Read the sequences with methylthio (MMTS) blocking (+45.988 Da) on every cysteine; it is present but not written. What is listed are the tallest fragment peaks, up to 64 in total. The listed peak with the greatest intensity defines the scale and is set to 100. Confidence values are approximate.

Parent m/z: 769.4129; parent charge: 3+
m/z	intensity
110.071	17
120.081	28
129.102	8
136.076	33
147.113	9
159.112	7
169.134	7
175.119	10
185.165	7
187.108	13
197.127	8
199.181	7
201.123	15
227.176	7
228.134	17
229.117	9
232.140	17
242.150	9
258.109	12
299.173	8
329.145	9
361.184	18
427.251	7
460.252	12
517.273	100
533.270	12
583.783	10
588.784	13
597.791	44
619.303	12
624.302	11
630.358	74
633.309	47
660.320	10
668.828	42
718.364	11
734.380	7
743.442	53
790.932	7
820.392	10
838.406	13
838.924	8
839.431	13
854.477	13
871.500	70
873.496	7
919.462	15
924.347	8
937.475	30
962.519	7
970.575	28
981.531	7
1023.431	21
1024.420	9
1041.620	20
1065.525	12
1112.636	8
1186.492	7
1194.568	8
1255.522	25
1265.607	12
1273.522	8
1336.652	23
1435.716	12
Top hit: EVSSVHQAVQEAAVQLLGVEGR
Match probability: 0.99
Modified residues: none
Backbone bonds with an ion: 15 of 21
Protein's organism: Rattus norvegicus
Observed mass: 2305.217 Da
Residues whose order the peaks leave open: E1-V2, S3-A8
Fragment assignments: 517.273 (y5), 630.358 (y6), 871.500 (y8), 743.442 (y7), 633.309 (b12 2+), 597.791 (b11 2+), 668.828 (b13 2+), 937.475 (b9), 970.575 (y9), 1336.652 (b13), 361.184 (y3), 110.071 (immonium H), 232.140 (y2), 228.134 (internal-VQ), 201.123 (a2), 919.462 (b9-H2O), 854.477 (y8-NH3), 187.108 (internal-VS), 838.406 (b8), 588.784 (b11-H2O 2+), 258.109 (internal-QE), 1065.525 (b10), 1265.607 (b12), 460.252 (y4), 1435.716 (b14), 533.270 (b10 2+), 624.302 (b12-H2O 2+), 718.364 (b14 2+), 660.320 (b13-NH3 2+), 175.119 (y1), 820.392 (b8-H2O), 229.117 (b2), 329.145 (internal-QEA), 242.150 (internal-QL), 1194.568 (b11), 299.173 (internal-QAV), 1112.636 (y11), 159.112 (internal-VS-CO), 199.181 (internal-LL-CO), 427.251 (y8-H2O 2+), 227.176 (internal-LL)

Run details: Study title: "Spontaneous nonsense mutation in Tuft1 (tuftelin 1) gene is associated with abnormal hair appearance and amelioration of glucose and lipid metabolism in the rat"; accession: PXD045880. Sample: Rattus norvegicus. Sample details: strain: BXH6 recombinant inbred; material: liver; genotype: wild type. Proteins were subjected to digestion with trypsin. Mass spectrometer: Orbitrap Exploris 480. Fragmentation method: HCD.